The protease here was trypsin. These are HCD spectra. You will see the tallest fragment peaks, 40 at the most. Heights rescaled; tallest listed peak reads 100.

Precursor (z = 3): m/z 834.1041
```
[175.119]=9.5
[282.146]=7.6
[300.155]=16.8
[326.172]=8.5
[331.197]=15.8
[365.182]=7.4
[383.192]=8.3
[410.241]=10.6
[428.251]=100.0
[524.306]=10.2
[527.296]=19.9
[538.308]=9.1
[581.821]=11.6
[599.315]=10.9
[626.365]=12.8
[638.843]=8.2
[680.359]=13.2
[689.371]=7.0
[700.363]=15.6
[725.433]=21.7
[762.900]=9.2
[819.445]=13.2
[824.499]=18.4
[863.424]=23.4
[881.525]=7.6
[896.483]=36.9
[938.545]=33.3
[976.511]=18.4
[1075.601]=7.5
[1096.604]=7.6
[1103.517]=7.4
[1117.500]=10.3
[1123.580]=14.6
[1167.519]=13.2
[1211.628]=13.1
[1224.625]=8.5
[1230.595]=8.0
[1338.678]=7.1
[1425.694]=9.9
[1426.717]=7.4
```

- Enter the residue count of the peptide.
  Length: 24 residues.

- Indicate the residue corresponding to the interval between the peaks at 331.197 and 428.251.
  They sit 97.054 apart, and that matches proline (P) (residue mass 97.053).

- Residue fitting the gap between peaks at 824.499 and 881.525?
  A gap of 57.026 fits glycine (G), residue mass 57.021.

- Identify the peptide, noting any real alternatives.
  VRGVDVVVGGHSNTFLYTGNPPSK
Est. probability: 0.99
Next best: none

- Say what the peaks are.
  y3 at 331.197, y4 at 428.251, y6 at 599.315, y7 at 700.363, y8 at 863.424, y9 at 976.511, y10 at 1123.580, y11 at 1224.625, y12 at 1338.678, y13 at 1425.694, b5 at 527.296, b6 at 626.365, b7 at 725.433, b8 at 824.499, b9 at 881.525, b10 at 938.545, b11 at 1075.601, b11 2+ at 538.308, b12 2+ at 581.821, b13 2+ at 638.843, b14 2+ at 689.371, b15 2+ at 762.900, b16 2+ at 819.445, y4-H2O at 410.241, b14-H2O 2+ at 680.359, internal-PPS at 282.146

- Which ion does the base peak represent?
  What appears at m/z 428.251 is y4, namely the last 4 residues (PPSK), charge 1+.